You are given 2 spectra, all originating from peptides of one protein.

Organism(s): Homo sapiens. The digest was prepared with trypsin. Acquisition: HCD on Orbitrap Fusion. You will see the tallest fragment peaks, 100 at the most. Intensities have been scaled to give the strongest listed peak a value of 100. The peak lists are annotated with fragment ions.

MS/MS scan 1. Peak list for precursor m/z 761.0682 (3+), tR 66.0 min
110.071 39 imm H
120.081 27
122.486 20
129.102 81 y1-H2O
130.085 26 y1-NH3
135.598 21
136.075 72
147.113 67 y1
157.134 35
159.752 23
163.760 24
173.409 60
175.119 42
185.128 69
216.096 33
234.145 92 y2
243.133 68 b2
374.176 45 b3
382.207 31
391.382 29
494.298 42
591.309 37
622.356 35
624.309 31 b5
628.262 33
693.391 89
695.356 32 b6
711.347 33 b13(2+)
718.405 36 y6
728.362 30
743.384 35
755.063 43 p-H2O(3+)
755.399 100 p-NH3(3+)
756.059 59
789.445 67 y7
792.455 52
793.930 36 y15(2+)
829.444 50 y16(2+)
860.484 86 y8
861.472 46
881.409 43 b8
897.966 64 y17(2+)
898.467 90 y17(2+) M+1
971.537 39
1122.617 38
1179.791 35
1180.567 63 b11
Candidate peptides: {"ELMLHAADVEALQAAKEQVSK": 0.99}
Likely interfering peptide: IAGGTSNEVAQFLSK (2+, m/z 761.40): b2 185.128, y4 494.298, y5 622.356, y6 693.391, y7 792.455

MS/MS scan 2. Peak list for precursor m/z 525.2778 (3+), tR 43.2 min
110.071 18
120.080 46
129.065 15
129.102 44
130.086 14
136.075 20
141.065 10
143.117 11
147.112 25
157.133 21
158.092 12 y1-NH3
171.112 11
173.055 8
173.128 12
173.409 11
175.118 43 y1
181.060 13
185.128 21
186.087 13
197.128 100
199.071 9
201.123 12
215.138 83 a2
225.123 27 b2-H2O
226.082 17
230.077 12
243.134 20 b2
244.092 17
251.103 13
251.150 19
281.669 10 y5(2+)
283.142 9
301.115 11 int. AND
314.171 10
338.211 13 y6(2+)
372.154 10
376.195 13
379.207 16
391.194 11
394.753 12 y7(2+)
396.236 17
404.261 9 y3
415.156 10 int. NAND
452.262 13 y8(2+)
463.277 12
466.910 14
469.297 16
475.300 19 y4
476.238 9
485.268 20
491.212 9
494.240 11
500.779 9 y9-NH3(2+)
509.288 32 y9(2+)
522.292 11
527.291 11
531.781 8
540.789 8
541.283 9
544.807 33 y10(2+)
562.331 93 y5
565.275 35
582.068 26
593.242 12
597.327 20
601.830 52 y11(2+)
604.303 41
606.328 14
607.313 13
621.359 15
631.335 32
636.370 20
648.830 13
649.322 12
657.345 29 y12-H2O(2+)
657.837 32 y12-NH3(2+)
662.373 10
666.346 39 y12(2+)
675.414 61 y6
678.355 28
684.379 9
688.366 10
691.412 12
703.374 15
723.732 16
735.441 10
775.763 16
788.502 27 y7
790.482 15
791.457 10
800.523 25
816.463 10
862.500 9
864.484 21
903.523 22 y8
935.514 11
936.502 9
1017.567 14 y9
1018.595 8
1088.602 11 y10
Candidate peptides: {"ELENANDLLSATKR": 0.99}

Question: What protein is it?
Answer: Nucleoprotein TPR (TPR, P12270).